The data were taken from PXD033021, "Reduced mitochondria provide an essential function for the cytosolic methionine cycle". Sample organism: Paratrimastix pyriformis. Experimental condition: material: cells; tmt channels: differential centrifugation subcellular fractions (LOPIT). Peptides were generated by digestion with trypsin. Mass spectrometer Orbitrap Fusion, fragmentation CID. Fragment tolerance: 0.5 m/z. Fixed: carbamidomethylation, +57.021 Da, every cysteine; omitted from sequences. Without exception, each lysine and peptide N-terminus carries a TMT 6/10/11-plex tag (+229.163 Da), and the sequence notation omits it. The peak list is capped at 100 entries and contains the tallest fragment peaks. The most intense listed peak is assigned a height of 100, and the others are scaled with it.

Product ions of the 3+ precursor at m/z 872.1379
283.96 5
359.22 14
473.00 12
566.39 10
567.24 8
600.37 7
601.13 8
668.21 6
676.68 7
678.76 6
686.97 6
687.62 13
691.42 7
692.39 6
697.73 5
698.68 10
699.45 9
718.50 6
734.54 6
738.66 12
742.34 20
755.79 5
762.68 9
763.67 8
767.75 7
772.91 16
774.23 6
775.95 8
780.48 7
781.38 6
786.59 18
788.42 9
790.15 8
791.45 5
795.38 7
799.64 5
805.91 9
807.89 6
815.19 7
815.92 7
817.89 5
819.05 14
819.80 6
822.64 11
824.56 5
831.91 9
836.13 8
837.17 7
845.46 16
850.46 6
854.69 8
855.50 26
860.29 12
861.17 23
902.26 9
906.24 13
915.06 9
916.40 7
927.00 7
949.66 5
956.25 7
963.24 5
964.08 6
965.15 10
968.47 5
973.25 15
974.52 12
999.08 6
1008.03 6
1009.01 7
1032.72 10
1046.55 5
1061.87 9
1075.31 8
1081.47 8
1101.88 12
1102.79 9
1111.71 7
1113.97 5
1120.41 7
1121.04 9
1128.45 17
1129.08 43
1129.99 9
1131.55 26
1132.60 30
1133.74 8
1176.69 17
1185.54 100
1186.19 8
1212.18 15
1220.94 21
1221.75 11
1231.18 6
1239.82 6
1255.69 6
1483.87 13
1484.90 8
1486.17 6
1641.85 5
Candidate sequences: {"GLVDM[+15.9949]VLGTPADVDAEVSQLLAR": "90%"}
Formula: C110[13C]4H193N28[15N]O38S; Precursor error: +1.2 ppm; Explained intensity: 33%; Specificity: one end was not made by the enzyme; Residues the ladder does not order: G1-L7, G8-T9, P10-D12, V13-D14, Q19-L20
Identified fragments: 359.22 [y3], 600.37 [y5], 687.62 [y6], 786.59 [y7], 601.13 [y11²⁺], 1483.87 [y14], 742.34 [y14²⁺], 1641.85 [y16], 1131.55 [b9], 815.19 [b14²⁺], 850.46 [b15²⁺], 915.06 [b16²⁺], 1008.03 [b18²⁺], 1129.08 [b20²⁺], 1185.54 [b21²⁺], 1220.94 [b22²⁺], 805.91 [b14-H2O²⁺], 906.24 [b16-H2O²⁺], 999.08 [b18-H2O²⁺], 1484.90 [y14+i]